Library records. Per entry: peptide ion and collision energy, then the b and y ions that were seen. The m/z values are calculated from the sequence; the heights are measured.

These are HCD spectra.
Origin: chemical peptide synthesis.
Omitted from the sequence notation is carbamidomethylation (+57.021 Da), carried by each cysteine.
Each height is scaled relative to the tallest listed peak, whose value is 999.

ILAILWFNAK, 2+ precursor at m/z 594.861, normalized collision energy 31
[
(147.113,58) (y1),
(218.150,19) (y2),
(227.175,596) (b2),
(298.213,535) (b3),
(332.193,135) (y3),
(389.716,19) (y6++),
(411.297,117) (b4),
(446.258,21) (y7++),
(479.261,236) (y4),
(665.341,447) (y5),
(778.425,592) (y6),
(891.509,334) (y7),
(962.546,999) (y8),
(1075.630,160) (y9)
]

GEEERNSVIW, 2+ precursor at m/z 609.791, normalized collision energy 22
[
(187.071,21) (b2),
(205.097,631) (y1),
(318.181,370) (y2),
(401.670,12) (b7++),
(451.204,124) (b8++),
(507.746,103) (b9++),
(774.426,12) (y6),
(802.333,34) (b7),
(901.401,713) (b8),
(903.468,9) (y7),
(1014.485,999) (b9),
(1032.511,24) (y8)
]

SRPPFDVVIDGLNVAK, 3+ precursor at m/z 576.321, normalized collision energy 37
[
(147.113,44) (y1),
(159.113,14) (y3++),
(218.150,70) (y2),
(219.627,5) (b4++),
(244.140,56) (b2),
(317.218,52) (y3),
(341.193,27) (b3),
(350.674,41) (b6++),
(415.243,6) (y8++),
(431.261,79) (y4),
(449.743,46) (b8++),
(506.285,5) (b9++),
(544.345,25) (y5),
(585.314,31) (b5),
(601.367,189) (y6),
(700.341,999) (b6),
(716.394,314) (y7),
(755.407,6) (b14++),
(799.410,413) (b7),
(829.478,229) (y8),
(898.478,177) (b8),
(928.546,45) (y9),
(1126.589,5) (b10),
(1142.642,4) (y11),
(1183.611,7) (b11)
]

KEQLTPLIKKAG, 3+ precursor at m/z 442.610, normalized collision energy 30
[
(147.076,78) (y2),
(258.145,94) (b2),
(258.679,79) (y5++),
(275.171,387) (y3),
(300.671,243) (b5++),
(315.221,24) (y6++),
(363.747,999) (y7++),
(386.203,280) (b3),
(403.266,473) (y4),
(414.271,85) (y8++),
(499.287,517) (b4),
(516.350,561) (y5),
(526.329,108) (b9++),
(534.842,32) (y10++),
(599.364,67) (y11++),
(600.335,443) (b5),
(629.434,252) (y6),
(726.487,652) (y7),
(810.472,87) (b7),
(827.535,58) (y8),
(923.556,17) (b8),
(940.619,32) (y9)
]